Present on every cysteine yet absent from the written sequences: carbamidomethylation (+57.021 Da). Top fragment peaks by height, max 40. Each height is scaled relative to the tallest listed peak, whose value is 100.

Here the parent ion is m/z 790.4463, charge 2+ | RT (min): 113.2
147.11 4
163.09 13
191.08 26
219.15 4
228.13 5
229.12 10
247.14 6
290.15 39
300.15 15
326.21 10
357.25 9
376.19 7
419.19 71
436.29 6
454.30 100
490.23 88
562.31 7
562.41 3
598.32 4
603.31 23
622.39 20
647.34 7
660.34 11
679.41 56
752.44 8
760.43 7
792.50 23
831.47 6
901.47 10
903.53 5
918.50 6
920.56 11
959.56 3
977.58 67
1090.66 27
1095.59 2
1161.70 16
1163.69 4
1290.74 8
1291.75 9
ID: (+43.01)-FVEALGQIGPAPPLK (99%)
Chemical formula: C74H118N18O20 | Error: +0.7 ppm | Explained intensity: 88% | Protein: Multifunctional protein CAD (CAD, P27708) | Position in protein: 1436-1450 | Species: Homo sapiens | Residues the ladder does not order: P10-A11, P13-L14
Marked peaks:
mz,ion
147.11,y_1
163.09,a_1
191.08,b_1
229.12,internal VE
290.15,b_2
300.15,internal VEA
357.25,y_3
419.19,b_3
436.29,y_4-H2O
454.30,y_4
490.23,b_4
603.31,b_5
622.39,y_6
660.34,b_6
679.41,y_7
792.50,y_8
901.47,b_8
903.53,y_9-NH3
920.56,y_9
977.58,y_10
1090.66,y_11
1161.70,y_12
1290.74,y_13
1291.75,y_13 13C

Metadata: The sample is from Homo sapiens. Fragmentation method: HCD.